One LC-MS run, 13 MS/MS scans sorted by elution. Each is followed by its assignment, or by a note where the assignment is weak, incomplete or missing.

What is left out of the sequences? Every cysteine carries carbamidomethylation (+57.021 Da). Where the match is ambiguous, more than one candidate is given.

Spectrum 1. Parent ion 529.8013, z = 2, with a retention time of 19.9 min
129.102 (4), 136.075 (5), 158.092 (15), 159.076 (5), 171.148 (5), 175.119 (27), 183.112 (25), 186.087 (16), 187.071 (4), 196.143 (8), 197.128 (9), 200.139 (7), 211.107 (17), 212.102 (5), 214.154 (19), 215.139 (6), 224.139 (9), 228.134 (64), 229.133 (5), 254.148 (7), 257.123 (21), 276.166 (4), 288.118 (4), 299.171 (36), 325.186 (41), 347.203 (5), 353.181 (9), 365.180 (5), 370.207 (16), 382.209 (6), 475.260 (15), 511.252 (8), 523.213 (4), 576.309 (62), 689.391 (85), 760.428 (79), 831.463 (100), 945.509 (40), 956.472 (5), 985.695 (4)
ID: INAALTQATR, almost certain, 99%
Chemical formula: C44H79N15O15; Calculated monoisotopic mass: 1057.5880 Da; Share of listed intensity explained: 78%
Peaks accounted for:
y(1)	175.119
y(2)	276.166
y(3)	347.203
y(4)	475.260
y(5)	576.309
y(6)	689.391
y(7)	760.428
y(8)	831.463
y(9)	945.509
b(2)	228.134
b(3)	299.171
b(4)	370.207
y(1)-NH3	158.092
b(2)-NH3	211.107
b(4)-NH3	353.181
a(2)	200.139
internal NA	186.087
internal LT-H2O	197.128
internal LT	215.139
internal NAA	257.123

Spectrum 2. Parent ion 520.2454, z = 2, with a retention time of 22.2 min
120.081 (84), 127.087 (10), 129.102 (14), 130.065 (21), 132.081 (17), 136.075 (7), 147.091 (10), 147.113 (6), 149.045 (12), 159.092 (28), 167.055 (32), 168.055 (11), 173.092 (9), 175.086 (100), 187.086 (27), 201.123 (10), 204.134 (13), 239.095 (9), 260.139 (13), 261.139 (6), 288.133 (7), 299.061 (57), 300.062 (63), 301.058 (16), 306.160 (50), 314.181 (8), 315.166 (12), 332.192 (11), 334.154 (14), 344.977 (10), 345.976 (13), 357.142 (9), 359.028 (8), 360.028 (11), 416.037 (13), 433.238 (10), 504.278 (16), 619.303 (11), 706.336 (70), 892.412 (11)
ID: FWSDATQGK, almost certain, 99%
Chemical formula: C47H66N12O15; Calculated monoisotopic mass: 1038.4771 Da; Share of listed intensity explained: 42%
Peaks accounted for:
y(1)	147.113
y(2)	204.134
y(3)	332.192
y(4)	433.238
y(5)	504.278
y(6)	619.303
y(7)	706.336
y(8)	892.412
b(2)	334.154
y(1)-H2O	129.102
y(3)-H2O	314.181
y(3)-NH3	315.166
a(2)	306.160
imm(F)	120.081
imm(W)	159.092

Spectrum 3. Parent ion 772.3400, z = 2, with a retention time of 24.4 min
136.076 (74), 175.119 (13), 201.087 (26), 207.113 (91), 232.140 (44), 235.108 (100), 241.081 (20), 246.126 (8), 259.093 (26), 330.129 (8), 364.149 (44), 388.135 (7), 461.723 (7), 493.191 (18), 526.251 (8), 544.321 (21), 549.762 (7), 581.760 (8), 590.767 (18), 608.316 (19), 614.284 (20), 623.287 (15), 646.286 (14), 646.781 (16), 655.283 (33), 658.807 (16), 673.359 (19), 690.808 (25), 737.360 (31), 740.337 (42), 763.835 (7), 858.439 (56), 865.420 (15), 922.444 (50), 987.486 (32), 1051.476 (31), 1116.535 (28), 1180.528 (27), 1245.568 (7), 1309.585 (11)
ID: YAEEEGQETM[Oxidation]KGR, almost certain, 99%
Chemical formula: C62H98N18O26S; Calculated monoisotopic mass: 1542.6620 Da; Share of listed intensity explained: 97%
Peaks accounted for:
y(1)	175.119
y(2)	232.140
y(5)	608.316
y(6)	737.360
y(7)	865.420
y(8)	922.444
y(8)(2+)	461.723
y(9)	1051.476
y(9)(2+)	526.251
y(10)	1180.528
y(10)(2+)	590.767
y(11)	1309.585
y(11)(2+)	655.283
y(12)(2+)	690.808
b(2)	235.108
b(3)	364.149
b(4)	493.191
y(5)-CH4SO	544.321
y(6)-CH4SO	673.359
y(8)-CH4SO	858.439
y(9)-CH4SO	987.486
y(10)-CH4SO	1116.535
y(10)-H2O(2+)	581.760
y(11)-CH4SO	1245.568
y(11)-CH4SO(2+)	623.287
y(11)-H2O(2+)	646.286
y(11)-NH3(2+)	646.781
y(12)-CH4SO(2+)	658.807
a(2)	207.113
parent-CH4SO(2+)	740.337
parent-NH3(2+)	763.835
internal AE	201.087
internal EE-H2O	241.081
internal EE	259.093
internal AEE	330.129
internal EEE	388.135
imm(Y)	136.076

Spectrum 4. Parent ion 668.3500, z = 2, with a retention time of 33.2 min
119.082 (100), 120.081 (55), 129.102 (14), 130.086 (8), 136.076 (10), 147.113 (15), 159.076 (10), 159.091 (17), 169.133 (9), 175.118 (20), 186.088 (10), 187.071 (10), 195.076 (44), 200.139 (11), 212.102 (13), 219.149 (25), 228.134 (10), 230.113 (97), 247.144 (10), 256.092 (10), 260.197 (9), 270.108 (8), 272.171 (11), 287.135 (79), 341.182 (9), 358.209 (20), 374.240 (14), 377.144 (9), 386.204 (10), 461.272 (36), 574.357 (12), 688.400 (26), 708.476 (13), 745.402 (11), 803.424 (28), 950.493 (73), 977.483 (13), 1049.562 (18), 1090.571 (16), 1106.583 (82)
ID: TQGVFDNLSNLK, almost certain, 99%
Chemical formula: C58H94N16O20; Calculated monoisotopic mass: 1334.6830 Da; Share of listed intensity explained: 70%
Peaks accounted for:
y(1)	147.113
y(2)	260.197
y(3)	374.240
y(4)	461.272
y(5)	574.357
y(6)	688.400
y(7)	803.424
y(8)	950.493
y(9)	1049.562
y(10)	1106.583
b(2)	230.113
b(3)	287.135
b(4)	386.204
y(1)-H2O	129.102
y(1)-NH3	130.086
b(2)-H2O	212.102
b(3)-NH3	270.108
a(4)	358.209
internal QG	186.088
internal NL-CO	200.139
internal VF-CO	219.149
internal NL	228.134
internal VF	247.144
internal FDN	377.144
imm(F)	120.081

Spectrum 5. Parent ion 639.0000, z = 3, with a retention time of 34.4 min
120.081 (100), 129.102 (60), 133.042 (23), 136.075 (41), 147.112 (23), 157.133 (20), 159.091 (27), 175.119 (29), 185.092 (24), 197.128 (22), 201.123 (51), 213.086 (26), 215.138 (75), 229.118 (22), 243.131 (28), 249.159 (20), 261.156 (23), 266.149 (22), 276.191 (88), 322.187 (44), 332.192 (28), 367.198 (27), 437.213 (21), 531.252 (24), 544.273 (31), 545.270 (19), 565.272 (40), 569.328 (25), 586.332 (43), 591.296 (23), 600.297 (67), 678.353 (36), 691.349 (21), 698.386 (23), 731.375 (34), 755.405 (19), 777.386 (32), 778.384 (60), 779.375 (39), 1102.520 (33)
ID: APSVTLFPPSSEELQANK, highly likely, 90%
Chemical formula: C85H135N21O29; Calculated monoisotopic mass: 1913.9735 Da; Share of listed intensity explained: 26%
Peaks accounted for:
y(1)	147.112
y(2)	261.156
y(3)	332.192
y(11)(2+)	600.297
b(6)	569.328
y(1)-H2O	129.102
y(11)-H2O(2+)	591.296
b(7)-H2O	698.386
imm(F)	120.081

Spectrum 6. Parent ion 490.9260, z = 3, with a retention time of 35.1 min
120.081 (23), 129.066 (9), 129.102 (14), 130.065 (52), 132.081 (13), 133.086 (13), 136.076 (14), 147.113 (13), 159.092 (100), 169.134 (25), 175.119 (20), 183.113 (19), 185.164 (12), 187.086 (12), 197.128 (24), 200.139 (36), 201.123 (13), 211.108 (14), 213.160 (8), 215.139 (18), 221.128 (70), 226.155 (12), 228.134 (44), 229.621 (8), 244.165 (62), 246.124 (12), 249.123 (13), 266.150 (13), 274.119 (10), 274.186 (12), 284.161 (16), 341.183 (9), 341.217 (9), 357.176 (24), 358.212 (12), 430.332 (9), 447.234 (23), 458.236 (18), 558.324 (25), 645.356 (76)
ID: NLEPVSWSSLNPK, almost certain, 99%
Chemical formula: C66H103N17O21; Calculated monoisotopic mass: 1469.7514 Da; Share of listed intensity explained: 62%
Peaks accounted for:
y(1)	147.113
y(2)	244.165
y(3)	358.212
y(5)	558.324
y(6)	645.356
b(2)	228.134
b(3)	357.176
y(1)-H2O	129.102
y(2)-H2O	226.155
y(3)-NH3	341.183
b(2)-NH3	211.108
a(2)	200.139
internal PV-CO	169.134
internal SL-H2O	183.113
internal PV	197.128
internal SL	201.123
internal SW-CO	246.124
internal PVS-H2O	266.150
internal SW	274.119
internal PVS	284.161
imm(W)	159.092

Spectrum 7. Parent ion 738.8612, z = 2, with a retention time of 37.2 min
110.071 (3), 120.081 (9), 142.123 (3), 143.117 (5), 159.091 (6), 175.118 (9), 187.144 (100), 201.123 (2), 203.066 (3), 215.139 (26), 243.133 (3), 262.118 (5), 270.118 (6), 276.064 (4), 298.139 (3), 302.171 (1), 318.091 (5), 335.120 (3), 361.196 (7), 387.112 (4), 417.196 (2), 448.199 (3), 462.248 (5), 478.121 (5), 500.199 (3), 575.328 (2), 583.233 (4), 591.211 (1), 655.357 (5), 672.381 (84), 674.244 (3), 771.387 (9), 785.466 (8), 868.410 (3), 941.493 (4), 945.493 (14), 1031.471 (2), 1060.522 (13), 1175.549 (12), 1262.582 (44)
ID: TLSDDCIPLTWR, almost certain, 99%
Chemical formula: C64H101N17O21S; Calculated monoisotopic mass: 1475.7079 Da; Share of listed intensity explained: 83%
Peaks accounted for:
y(1)	175.118
y(2)	361.196
y(3)	462.248
y(4)	575.328
y(5)	672.381
y(6)	785.466
y(7)	945.493
y(8)	1060.522
y(9)	1175.549
y(10)	1262.582
b(2)	215.139
b(3)	302.171
b(4)	417.196
y(5)-NH3	655.357
b(6)-H2O	674.244
a(2)	187.144
internal LS	201.123
internal SD	203.066
internal DC	276.064
internal SDD	318.091
internal SDDC	478.121
imm(W)	159.091

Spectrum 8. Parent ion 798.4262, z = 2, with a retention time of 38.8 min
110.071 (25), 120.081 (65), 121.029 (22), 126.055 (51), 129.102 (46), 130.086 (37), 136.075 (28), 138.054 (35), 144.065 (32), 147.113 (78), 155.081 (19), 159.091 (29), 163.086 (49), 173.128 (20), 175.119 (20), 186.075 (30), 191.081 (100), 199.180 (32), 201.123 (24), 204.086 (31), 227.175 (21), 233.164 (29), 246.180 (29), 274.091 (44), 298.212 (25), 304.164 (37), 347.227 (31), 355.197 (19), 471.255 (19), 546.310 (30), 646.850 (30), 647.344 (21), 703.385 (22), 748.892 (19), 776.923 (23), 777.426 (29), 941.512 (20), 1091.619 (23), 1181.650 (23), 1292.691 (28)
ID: [Carbamyl]-FISNGPFKDTVTVK, highly likely, 90%
Chemical formula: C73H114N18O22; Calculated monoisotopic mass: 1594.8355 Da; Share of listed intensity explained: 52%
Peaks accounted for:
y(1)	147.113
y(2)	246.180
y(3)	347.227
y(10)	1091.619
y(10)(2+)	546.310
y(12)	1292.691
y(12)(2+)	646.850
y(13)(2+)	703.385
b(1)	191.081
b(2)	304.164
y(1)-H2O	129.102
y(1)-NH3	130.086
a(1)	163.086
internal GP	155.081
internal IS-CO	173.128
internal IS	201.123
imm(F)	120.081

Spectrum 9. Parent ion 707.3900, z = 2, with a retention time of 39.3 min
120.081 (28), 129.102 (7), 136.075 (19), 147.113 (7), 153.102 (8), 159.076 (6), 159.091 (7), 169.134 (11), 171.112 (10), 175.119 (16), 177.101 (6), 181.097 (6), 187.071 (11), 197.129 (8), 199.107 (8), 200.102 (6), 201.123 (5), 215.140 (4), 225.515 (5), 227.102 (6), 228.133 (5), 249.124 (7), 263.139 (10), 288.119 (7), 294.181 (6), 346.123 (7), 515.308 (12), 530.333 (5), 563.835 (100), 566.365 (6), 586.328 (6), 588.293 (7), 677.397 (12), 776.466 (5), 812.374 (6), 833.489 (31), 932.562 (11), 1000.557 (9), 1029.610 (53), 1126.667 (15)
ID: ADTPPVGVFIIER, almost certain, 99%
Chemical formula: C65H104N16O19; Calculated monoisotopic mass: 1412.7664 Da; Share of listed intensity explained: 72%
Peaks accounted for:
y(1)	175.119
y(4)	530.333
y(5)	677.397
y(6)	776.466
y(7)	833.489
y(8)	932.562
y(9)	1029.610
y(9)(2+)	515.308
y(10)	1126.667
y(10)(2+)	563.835
b(2)	187.071
b(3)	288.119
a(2)	159.076
internal PV-CO	169.134
internal TP-CO	171.112
internal TP-H2O	181.097
internal PV	197.129
internal TP	199.107
internal PPV	294.181
imm(F)	120.081

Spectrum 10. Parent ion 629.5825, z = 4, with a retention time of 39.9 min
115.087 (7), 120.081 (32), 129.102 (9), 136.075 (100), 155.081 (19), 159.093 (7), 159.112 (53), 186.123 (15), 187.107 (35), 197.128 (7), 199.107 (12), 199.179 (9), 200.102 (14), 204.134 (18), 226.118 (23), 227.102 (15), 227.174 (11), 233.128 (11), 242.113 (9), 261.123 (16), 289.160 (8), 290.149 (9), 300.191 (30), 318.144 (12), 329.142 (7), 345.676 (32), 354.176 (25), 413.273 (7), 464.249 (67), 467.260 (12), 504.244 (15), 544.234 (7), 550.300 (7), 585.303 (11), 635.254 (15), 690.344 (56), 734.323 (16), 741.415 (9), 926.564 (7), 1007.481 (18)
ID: SVLLAQELPQQLTSPGYPEPYGK, highly likely, 90%
Chemical formula: C115H179N27O36; Calculated monoisotopic mass: 2514.3006 Da; Share of listed intensity explained: 83%
Peaks accounted for:
y(2)	204.134
y(4)	464.249
y(6)	690.344
y(6)(2+)	345.676
y(9)	1007.481
y(9)(2+)	504.244
b(2)	187.107
b(3)	300.191
b(4)	413.273
b(7)	741.415
y(1)-H2O	129.102
y(2)-H2O	186.123
a(2)	159.112
internal PG	155.081
internal PE-CO	199.107
internal LL-CO	199.179
internal AQ	200.102
internal PQ	226.118
internal PE	227.102
internal LL	227.174
internal YP-CO	233.128
internal SPG	242.113
internal YP	261.123
internal PGY	318.144
internal AQE	329.142
internal PQQ	354.176
internal LPQQ	467.260
imm(Y)	136.075

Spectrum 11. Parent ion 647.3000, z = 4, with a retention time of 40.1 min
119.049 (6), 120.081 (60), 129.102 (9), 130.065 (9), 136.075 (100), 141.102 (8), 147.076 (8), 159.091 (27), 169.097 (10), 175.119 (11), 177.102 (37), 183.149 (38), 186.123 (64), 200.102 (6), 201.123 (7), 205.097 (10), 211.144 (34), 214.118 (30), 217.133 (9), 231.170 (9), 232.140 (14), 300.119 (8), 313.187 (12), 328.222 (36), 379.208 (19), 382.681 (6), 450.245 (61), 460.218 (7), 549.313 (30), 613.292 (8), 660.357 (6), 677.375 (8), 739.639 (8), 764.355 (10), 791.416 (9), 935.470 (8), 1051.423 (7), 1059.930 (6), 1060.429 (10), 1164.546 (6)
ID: NVVDGQPFTNWYDNGSNQVAFGR via the M+1 peak, more likely than not, 65%; or NVVDGQPFTNWYDN[Deamidated]GSNQVAFGR, less likely, 15%; or NVVDGQPFTN[Deamidated]WYDNGSNQVAFGR, less likely, 5%
Peaks accounted for, assuming the first:
y(1)	175.119
y(2)	232.140
y(3)	379.208
y(4)	450.245
y(5)	549.313
y(6)	677.375
y(7)	791.416
y(9)	935.470
y(11)	1164.546
b(2)	214.118
b(3)	313.187
b(6)	613.292
a(2)	186.123
internal FG-CO	177.102
internal FG	205.097
internal PFTN	460.218
imm(F)	120.081
imm(Y)	136.075
imm(W)	159.091

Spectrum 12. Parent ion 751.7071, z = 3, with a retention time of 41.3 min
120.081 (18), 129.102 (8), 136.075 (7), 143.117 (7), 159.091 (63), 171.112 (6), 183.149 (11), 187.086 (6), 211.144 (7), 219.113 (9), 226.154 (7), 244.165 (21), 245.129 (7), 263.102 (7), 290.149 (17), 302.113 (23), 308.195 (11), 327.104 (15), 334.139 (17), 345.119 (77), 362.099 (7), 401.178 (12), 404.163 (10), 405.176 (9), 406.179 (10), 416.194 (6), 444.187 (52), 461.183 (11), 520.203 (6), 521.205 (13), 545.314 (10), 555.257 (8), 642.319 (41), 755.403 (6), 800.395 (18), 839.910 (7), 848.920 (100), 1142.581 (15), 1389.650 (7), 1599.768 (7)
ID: [Carbamyl]-DWVIPPISCPENEKGPFPK, highly likely, 90%
Chemical formula: C103H153N25O30S; Calculated monoisotopic mass: 2252.0936 Da; Share of listed intensity explained: 64%
Peaks accounted for:
y(2)	244.165
y(10)	1142.581
y(12)	1389.650
y(14)	1599.768
y(14)(2+)	800.395
y(15)(2+)	848.920
b(2)	345.119
b(3)	444.187
y(1)-H2O	129.102
y(2)-H2O	226.154
y(15)-H2O(2+)	839.910
a(3)	416.194
internal IP-CO	183.149
internal IP	211.144
internal PF	245.129
internal IPP	308.195
internal PPISC	555.257
imm(F)	120.081
imm(W)	159.091

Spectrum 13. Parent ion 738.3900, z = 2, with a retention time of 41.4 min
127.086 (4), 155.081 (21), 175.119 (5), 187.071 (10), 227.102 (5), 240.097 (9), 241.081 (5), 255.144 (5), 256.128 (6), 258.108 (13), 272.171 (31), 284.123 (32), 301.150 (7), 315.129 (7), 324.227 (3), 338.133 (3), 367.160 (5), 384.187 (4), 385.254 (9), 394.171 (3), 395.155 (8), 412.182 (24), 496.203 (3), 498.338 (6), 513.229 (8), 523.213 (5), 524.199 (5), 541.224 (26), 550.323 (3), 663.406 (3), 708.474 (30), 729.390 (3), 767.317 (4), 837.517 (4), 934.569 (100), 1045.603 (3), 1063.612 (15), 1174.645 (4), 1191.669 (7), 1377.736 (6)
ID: PGEQEPEPILIPR via the M+1 peak, highly likely, 90%
Chemical formula: C66H107N17O21; Calculated monoisotopic mass: 1473.7827 Da; Share of listed intensity explained: 95%
Peaks accounted for:
y(1)	175.119
y(2)	272.171
y(3)	385.254
y(4)	498.338
y(6)	708.474
y(7)	837.517
y(8)	934.569
y(9)	1063.612
y(10)	1191.669
y(12)	1377.736
b(2)	155.081
b(3)	284.123
b(4)	412.182
b(5)	541.224
b(7)	767.317
y(2)-NH3	255.144
y(9)-H2O	1045.603
y(10)-NH3	1174.645
b(4)-H2O	394.171
b(4)-NH3	395.155
b(5)-H2O	523.213
b(5)-NH3	524.199
a(2)	127.086
a(3)	256.128
a(4)	384.187
a(5)	513.229
parent-NH3(2+)	729.390
internal GE	187.071
internal EP	227.102
internal EQ-H2O	240.097
internal EQ	258.108
internal GEQ	315.129
internal PIL	324.227
internal PEPIL	550.323
internal PEPILI	663.406

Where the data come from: The sample material stems from Homo sapiens. Experimental condition: material: urine; clinical group: healthy; extract: protein fraction (ultrafiltration retentate, digested); fraction: fraction 3-5; method: LC-MS/MS, Q Exactive. Peptides were fragmented with HCD.